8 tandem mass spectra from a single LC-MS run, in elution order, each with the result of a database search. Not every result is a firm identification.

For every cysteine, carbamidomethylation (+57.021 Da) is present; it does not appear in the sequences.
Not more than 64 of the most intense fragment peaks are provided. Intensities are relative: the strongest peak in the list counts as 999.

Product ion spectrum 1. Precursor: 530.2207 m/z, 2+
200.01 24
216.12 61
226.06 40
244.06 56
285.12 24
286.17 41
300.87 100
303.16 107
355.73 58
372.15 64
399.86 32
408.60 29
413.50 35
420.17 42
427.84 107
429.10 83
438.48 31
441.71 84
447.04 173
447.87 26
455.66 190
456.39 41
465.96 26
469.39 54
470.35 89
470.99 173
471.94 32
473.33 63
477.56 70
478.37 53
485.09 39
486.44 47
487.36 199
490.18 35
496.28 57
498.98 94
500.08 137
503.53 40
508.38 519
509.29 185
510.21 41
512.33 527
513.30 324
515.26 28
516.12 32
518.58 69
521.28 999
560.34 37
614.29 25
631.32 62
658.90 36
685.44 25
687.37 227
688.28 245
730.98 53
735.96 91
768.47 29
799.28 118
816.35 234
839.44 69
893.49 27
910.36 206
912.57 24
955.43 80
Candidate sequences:
1. NEQGMAHAAM, probability 99%
Precursor error: -0.5 ppm
Protein's organism: Bacillus subtilis
Interpreted peaks:
200.01 24 ?
216.12 61 a2
226.06 40 b2-H2O
244.06 56 b2
285.12 24 ?
286.17 41 ?
300.87 100 ?
303.16 107 ?
355.73 58 ?
372.15 64 b3
399.86 32 ?
408.60 29 y8++
413.50 35 ?
420.17 42 ?
427.84 107 ?
429.10 83 y4 or b4
438.48 31 ?
441.71 84 ?
447.04 173 ?
447.87 26 ?
455.66 190 b9++
456.39 41 ?
465.96 26 ?
469.39 54 ?
470.35 89 ?
470.99 173 ?
471.94 32 ?
473.33 63 ?
477.56 70 ?
478.37 53 ?
485.09 39 ?
486.44 47 ?
487.36 199 ?
490.18 35 ?
496.28 57 ?
498.98 94 ?
500.08 137 y5
503.53 40 ?
508.38 519 ?
509.29 185 ?
510.21 41 ?
512.33 527 ?
513.30 324 ?
515.26 28 ?
516.12 32 ?
518.58 69 ?
521.28 999 precursor-H2O++
560.34 37 ?
614.29 25 ?
631.32 62 ?
658.90 36 ?
685.44 25 ?
687.37 227 ?
688.28 245 y7
730.98 53 ?
735.96 91 ?
768.47 29 ?
799.28 118 y8-NH3
816.35 234 y8
839.44 69 b8
893.49 27 ?
910.36 206 b9
912.57 24 ?
955.43 80 ?

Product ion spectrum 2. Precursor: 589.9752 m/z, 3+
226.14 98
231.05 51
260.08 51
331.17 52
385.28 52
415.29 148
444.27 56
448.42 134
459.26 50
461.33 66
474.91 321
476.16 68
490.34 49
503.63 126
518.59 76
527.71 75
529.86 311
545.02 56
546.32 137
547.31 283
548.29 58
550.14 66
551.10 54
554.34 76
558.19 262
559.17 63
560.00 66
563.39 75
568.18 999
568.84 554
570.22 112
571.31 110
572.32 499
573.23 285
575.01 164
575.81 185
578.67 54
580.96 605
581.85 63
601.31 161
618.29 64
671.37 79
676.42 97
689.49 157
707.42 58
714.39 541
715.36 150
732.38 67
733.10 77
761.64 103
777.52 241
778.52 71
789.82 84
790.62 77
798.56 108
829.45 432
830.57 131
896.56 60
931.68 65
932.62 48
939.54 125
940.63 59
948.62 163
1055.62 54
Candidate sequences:
1. [Carbamyl]-TDRNALPKPNAAQSGGK, probability 75%
Interpreted peaks:
226.14 98 ?
231.05 51 ?
260.08 51 b2
331.17 52 y4-NH3
385.28 52 ?
415.29 148 y9++
444.27 56 ?
448.42 134 ?
459.26 50 y5-NH3
461.33 66 ?
474.91 321 ?
476.16 68 ?
490.34 49 ?
503.63 126 b14+++ or y15+++
518.59 76 ?
527.71 75 ?
529.86 311 ?
545.02 56 ?
546.32 137 ?
547.31 283 y6
548.29 58 y6 M+1
550.14 66 ?
551.10 54 ?
554.34 76 ?
558.19 262 ?
559.17 63 ?
560.00 66 ?
563.39 75 ?
568.18 999 ?
568.84 554 ?
570.22 112 ?
571.31 110 ?
572.32 499 ?
573.23 285 ?
575.01 164 ?
575.81 185 ?
578.67 54 ?
580.96 605 ?
581.85 63 ?
601.31 161 b5
618.29 64 y7
671.37 79 ?
676.42 97 ?
689.49 157 ?
707.42 58 ?
714.39 541 b6
715.36 150 b6 M+1
732.38 67 y8
733.10 77 ?
761.64 103 ?
777.52 241 ?
778.52 71 ?
789.82 84 ?
790.62 77 ?
798.56 108 ?
829.45 432 y9
830.57 131 y9 M+1
896.56 60 ?
931.68 65 ?
932.62 48 ?
939.54 125 b8
940.63 59 b8 M+1
948.62 163 ?
1055.62 54 ?

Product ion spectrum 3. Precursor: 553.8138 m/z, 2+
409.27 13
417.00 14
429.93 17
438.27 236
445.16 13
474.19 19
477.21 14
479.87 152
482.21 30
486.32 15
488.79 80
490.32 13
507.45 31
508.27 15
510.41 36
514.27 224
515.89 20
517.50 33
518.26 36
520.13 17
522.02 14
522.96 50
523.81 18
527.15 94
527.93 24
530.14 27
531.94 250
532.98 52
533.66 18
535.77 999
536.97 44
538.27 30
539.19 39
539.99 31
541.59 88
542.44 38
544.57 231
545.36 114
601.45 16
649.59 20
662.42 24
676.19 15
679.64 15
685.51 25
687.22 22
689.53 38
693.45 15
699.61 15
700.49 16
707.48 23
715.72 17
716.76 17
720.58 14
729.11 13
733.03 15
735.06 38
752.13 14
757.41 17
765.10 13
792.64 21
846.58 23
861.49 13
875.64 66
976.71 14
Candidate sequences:
1. FLEKGDK[Carbamyl]VK, probability 45%
2. FLEKGDKVK[Carbamyl], probability 35%
3. FLEK[Carbamyl]GDKVK, probability 5%
These differ only in where the modification sits.
Protein's organism: Bacillus subtilis
Interpreted peaks, taking the likeliest candidate:
409.27 13 ?
417.00 14 ?
429.93 17 ?
438.27 236 ?
445.16 13 ?
474.19 19 ?
477.21 14 ?
479.87 152 ?
482.21 30 ?
486.32 15 ?
488.79 80 ?
490.32 13 ?
507.45 31 ?
508.27 15 ?
510.41 36 ?
514.27 224 y4-H2O
515.89 20 ?
517.50 33 ?
518.26 36 b4
520.13 17 ?
522.02 14 ?
522.96 50 ?
523.81 18 ?
527.15 94 ?
527.93 24 ?
530.14 27 ?
531.94 250 ?
532.98 52 ?
533.66 18 ?
535.77 999 ?
536.97 44 ?
538.27 30 ?
539.19 39 ?
539.99 31 ?
541.59 88 ?
542.44 38 ?
544.57 231 precursor-H2O++
545.36 114 ?
601.45 16 ?
649.59 20 ?
662.42 24 ?
676.19 15 ?
679.64 15 ?
685.51 25 ?
687.22 22 ?
689.53 38 ?
693.45 15 ?
699.61 15 ?
700.49 16 ?
707.48 23 ?
715.72 17 ?
716.76 17 ?
720.58 14 ?
729.11 13 ?
733.03 15 ?
735.06 38 ?
752.13 14 ?
757.41 17 ?
765.10 13 ?
792.64 21 ?
846.58 23 y7
861.49 13 ?
875.64 66 ?
976.71 14 ?

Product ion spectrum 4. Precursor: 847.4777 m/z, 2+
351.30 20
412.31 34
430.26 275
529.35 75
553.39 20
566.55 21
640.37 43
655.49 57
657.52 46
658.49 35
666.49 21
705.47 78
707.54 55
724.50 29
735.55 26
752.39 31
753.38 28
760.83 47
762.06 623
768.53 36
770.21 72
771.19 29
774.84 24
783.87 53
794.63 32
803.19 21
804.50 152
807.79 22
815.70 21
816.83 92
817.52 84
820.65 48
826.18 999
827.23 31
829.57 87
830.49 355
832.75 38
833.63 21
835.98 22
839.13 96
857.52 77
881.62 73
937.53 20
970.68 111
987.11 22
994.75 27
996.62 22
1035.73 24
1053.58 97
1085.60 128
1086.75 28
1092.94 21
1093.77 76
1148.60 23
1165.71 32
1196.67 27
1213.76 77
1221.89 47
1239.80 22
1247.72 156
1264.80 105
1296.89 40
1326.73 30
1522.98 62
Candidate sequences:
1. [Carbamyl]-KPVLQDISLQVPEGK, probability 80%
2. K[Carbamyl]PVLQDISLQVPEGK, probability 5%
These differ only in where the modification sits.
Protein's organism: Bacillus subtilis
Interpreted peaks, taking the likeliest candidate:
351.30 20 b3-NH3
412.31 34 y4-H2O
430.26 275 y4
529.35 75 y5
553.39 20 ?
566.55 21 ?
640.37 43 y6-NH3
655.49 57 ?
657.52 46 y6
658.49 35 ?
666.49 21 ?
705.47 78 ?
707.54 55 b6-NH3
724.50 29 b6
735.55 26 ?
752.39 31 y7-H2O
753.38 28 ?
760.83 47 ?
762.06 623 y14++
768.53 36 ?
770.21 72 ?
771.19 29 ?
774.84 24 ?
783.87 53 ?
794.63 32 ?
803.19 21 ?
804.50 152 ?
807.79 22 ?
815.70 21 ?
816.83 92 ?
817.52 84 ?
820.65 48 ?
826.18 999 ?
827.23 31 ?
829.57 87 ?
830.49 355 ?
832.75 38 ?
833.63 21 ?
835.98 22 ?
839.13 96 ?
857.52 77 y8
881.62 73 ?
937.53 20 ?
970.68 111 y9
987.11 22 ?
994.75 27 ?
996.62 22 ?
1035.73 24 ?
1053.58 97 ?
1085.60 128 y10
1086.75 28 y10 M+1
1092.94 21 ?
1093.77 76 ?
1148.60 23 b10-NH3
1165.71 32 b10
1196.67 27 y11-NH3
1213.76 77 y11
1221.89 47 ?
1239.80 22 ?
1247.72 156 b11-NH3
1264.80 105 b11
1296.89 40 ?
1326.73 30 y12
1522.98 62 y14

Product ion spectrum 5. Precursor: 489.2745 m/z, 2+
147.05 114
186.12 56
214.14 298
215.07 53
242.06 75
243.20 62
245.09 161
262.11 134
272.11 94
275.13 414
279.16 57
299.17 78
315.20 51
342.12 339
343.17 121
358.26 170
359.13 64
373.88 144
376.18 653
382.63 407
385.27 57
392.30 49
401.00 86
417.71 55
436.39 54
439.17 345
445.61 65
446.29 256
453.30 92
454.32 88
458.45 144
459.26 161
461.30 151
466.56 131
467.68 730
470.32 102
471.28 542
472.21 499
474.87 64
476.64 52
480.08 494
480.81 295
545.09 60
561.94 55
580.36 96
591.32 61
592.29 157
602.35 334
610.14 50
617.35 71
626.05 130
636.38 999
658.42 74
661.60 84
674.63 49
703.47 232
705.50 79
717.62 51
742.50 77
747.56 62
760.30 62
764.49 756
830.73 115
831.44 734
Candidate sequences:
1. [Carbamyl]-GIQFITGAK, probability 90%
Precursor error: +0.3 ppm
Protein's organism: Bacillus subtilis
Interpreted peaks:
147.05 114 y1
186.12 56 a2
214.14 298 b2
215.07 53 ?
242.06 75 ?
243.20 62 ?
245.09 161 y5++
262.11 134 ?
272.11 94 ?
275.13 414 y3
279.16 57 ?
299.17 78 ?
315.20 51 ?
342.12 339 b3
343.17 121 ?
358.26 170 y4-H2O
359.13 64 ?
373.88 144 y7-H2O++
376.18 653 y4
382.63 407 y7++
385.27 57 ?
392.30 49 ?
401.00 86 ?
417.71 55 ?
436.39 54 ?
439.17 345 y8++
445.61 65 ?
446.29 256 ?
453.30 92 ?
454.32 88 ?
458.45 144 ?
459.26 161 ?
461.30 151 a4
466.56 131 ?
467.68 730 ?
470.32 102 ?
471.28 542 b4-H2O
472.21 499 ?
474.87 64 ?
476.64 52 ?
480.08 494 precursor-H2O++
480.81 295 ?
545.09 60 ?
561.94 55 ?
580.36 96 ?
591.32 61 ?
592.29 157 ?
602.35 334 b5
610.14 50 ?
617.35 71 ?
626.05 130 ?
636.38 999 y6
658.42 74 ?
661.60 84 ?
674.63 49 ?
703.47 232 b6
705.50 79 ?
717.62 51 ?
742.50 77 b7-H2O
747.56 62 ?
760.30 62 b7
764.49 756 y7
830.73 115 ?
831.44 734 b8

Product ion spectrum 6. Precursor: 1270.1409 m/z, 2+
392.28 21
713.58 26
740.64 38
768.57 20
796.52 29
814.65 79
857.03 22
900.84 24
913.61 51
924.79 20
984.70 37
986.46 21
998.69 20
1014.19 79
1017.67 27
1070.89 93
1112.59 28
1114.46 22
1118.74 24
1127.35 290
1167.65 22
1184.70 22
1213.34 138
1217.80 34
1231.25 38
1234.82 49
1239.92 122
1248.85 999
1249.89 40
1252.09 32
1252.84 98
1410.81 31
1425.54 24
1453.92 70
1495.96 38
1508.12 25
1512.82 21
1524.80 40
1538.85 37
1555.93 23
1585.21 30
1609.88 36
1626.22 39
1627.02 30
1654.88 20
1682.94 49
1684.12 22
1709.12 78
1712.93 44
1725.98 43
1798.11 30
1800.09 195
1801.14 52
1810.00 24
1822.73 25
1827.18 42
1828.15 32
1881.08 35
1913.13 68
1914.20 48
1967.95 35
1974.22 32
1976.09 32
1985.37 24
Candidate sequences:
1. [Carbamyl]-AGDIINISSTAGQRGAAVTSAYSASK, probability 85%
Precursor error: -0.1 ppm
Protein's organism: Bacillus subtilis
Interpreted peaks:
392.28 21 y4
713.58 26 y7
740.64 38 b7
768.57 20 ?
796.52 29 y8-H2O
814.65 79 y8
857.03 22 ?
900.84 24 y19++
913.61 51 y9
924.79 20 ?
984.70 37 y10
986.46 21 ?
998.69 20 b10-NH3
1014.19 79 y21++
1017.67 27 ?
1070.89 93 y22++
1112.59 28 y12
1114.46 22 ?
1118.74 24 ?
1127.35 290 y23++
1167.65 22 ?
1184.70 22 ?
1213.34 138 y25++
1217.80 34 ?
1231.25 38 ?
1234.82 49 ?
1239.92 122 ?
1248.85 999 ?
1249.89 40 ?
1252.09 32 ?
1252.84 98 ?
1410.81 31 b14-NH3
1425.54 24 ?
1453.92 70 y15
1495.96 38 ?
1508.12 25 ?
1512.82 21 ?
1524.80 40 ?
1538.85 37 b16-NH3
1555.93 23 b16
1585.21 30 ?
1609.88 36 b17-NH3
1626.22 39 ?
1627.02 30 ?
1654.88 20 ?
1682.94 49 ?
1684.12 22 ?
1709.12 78 b18-NH3
1712.93 44 y18
1725.98 43 b18
1798.11 30 ?
1800.09 195 y19
1801.14 52 y19 M+1
1810.00 24 b19-NH3
1822.73 25 ?
1827.18 42 b19
1828.15 32 b19 M+1
1881.08 35 ?
1913.13 68 y20
1914.20 48 ?
1967.95 35 ?
1974.22 32 ?
1976.09 32 ?
1985.37 24 b21

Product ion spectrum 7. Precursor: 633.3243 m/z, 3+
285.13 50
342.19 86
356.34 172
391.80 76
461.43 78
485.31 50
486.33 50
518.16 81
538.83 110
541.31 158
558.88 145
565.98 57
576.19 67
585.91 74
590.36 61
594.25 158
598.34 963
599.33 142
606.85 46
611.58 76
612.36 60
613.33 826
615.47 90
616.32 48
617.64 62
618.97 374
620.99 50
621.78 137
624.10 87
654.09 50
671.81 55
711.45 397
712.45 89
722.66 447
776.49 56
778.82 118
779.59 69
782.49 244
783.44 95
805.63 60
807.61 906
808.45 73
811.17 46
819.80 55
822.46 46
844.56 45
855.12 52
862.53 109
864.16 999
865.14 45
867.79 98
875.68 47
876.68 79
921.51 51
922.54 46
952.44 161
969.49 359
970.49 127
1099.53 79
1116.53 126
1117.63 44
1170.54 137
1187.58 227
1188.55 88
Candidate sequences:
1. [Carbamyl]-QIGIHDDFFALGGHSLK, probability 85%
Precursor error: +1.5 ppm
Protein's organism: Bacillus subtilis
Interpreted peaks:
285.13 50 b2
342.19 86 b3
356.34 172 y7++
391.80 76 y8++
461.43 78 ?
485.31 50 b8++
486.33 50 ?
518.16 81 b14+++
538.83 110 y10++ or y15+++
541.31 158 y5
558.88 145 b9++
565.98 57 ?
576.19 67 ?
585.91 74 ?
590.36 61 ?
594.25 158 b10++
598.34 963 y6
599.33 142 y6 M+1
606.85 46 ?
611.58 76 ?
612.36 60 ?
613.33 826 ?
615.47 90 ?
616.32 48 ?
617.64 62 ?
618.97 374 ?
620.99 50 ?
621.78 137 ?
624.10 87 ?
654.09 50 y12++
671.81 55 ?
711.45 397 y7
712.45 89 y7 M+1
722.66 447 y13++
776.49 56 b14++
778.82 118 y14++
779.59 69 ?
782.49 244 y8
783.44 95 y8 M+1
805.63 60 ?
807.61 906 y15++
808.45 73 ?
811.17 46 ?
819.80 55 ?
822.46 46 b7
844.56 45 ?
855.12 52 ?
862.53 109 ?
864.16 999 y16++
865.14 45 ?
867.79 98 ?
875.68 47 ?
876.68 79 b16++
921.51 51 ?
922.54 46 ?
952.44 161 b8-NH3
969.49 359 b8
970.49 127 b8 M+1
1099.53 79 b9-NH3
1116.53 126 b9
1117.63 44 b9 M+1
1170.54 137 b10-NH3
1187.58 227 b10
1188.55 88 b10 M+1

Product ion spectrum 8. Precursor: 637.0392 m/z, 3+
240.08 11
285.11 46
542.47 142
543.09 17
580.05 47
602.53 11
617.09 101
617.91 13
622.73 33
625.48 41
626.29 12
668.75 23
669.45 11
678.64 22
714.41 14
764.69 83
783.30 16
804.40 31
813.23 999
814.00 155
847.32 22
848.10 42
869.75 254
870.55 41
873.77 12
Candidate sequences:
1. [Carbamyl]-QLPTASHFVLILARTAK, probability 40%
Interpreted peaks:
240.08 11 ?
285.11 46 b2
542.47 142 y15+++
543.09 17 ?
580.05 47 y16+++
602.53 11 ?
617.09 101 b11-H2O++
617.91 13 ?
622.73 33 ?
625.48 41 ?
626.29 12 ?
668.75 23 ?
669.45 11 ?
678.64 22 y12++
714.41 14 ?
764.69 83 y14++
783.30 16 ?
804.40 31 ?
813.23 999 y15++
814.00 155 ?
847.32 22 ?
848.10 42 ?
869.75 254 y16++
870.55 41 ?
873.77 12 ?

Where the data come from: Sample origin: Bacillus subtilis subsp. subtilis str. 168. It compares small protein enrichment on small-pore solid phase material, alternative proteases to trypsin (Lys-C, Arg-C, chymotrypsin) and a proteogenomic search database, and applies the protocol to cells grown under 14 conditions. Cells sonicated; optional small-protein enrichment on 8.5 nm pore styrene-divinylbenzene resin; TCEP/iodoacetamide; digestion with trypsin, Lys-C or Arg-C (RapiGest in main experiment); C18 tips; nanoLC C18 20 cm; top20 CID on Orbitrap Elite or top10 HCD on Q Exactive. Recorded for this sample: strain: 168 trp+; material: cells; extract: Lys-C digest; method: LTQ Orbitrap Elite, CID. The proteins underwent trypsin digestion. Fragmentation method: CID. Fragment tolerance: 0.5 m/z.